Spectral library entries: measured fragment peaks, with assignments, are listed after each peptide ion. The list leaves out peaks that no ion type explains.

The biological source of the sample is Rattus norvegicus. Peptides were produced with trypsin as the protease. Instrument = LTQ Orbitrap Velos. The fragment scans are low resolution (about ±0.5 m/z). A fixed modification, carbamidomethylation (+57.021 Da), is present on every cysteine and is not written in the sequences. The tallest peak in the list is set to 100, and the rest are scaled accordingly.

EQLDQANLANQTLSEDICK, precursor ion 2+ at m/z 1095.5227
597.4 17 b5-NH3
664.3 22 y5
751.4 42 y6
752.5 18 y6 13C
782.5 19 b7-NH3
864.5 30 y7
894.4 19 b8-H2O
895.5 59 b8-NH3
965.4 47 y8
1075.6 13 y9-H2O
1079.6 18 b10-H2O
1207.8 39 y10
1208.6 35 y10 13C
1278.5 100 y11
1279.6 55 y11 13C
1391.8 29 y12
Certainty: very strong, 99%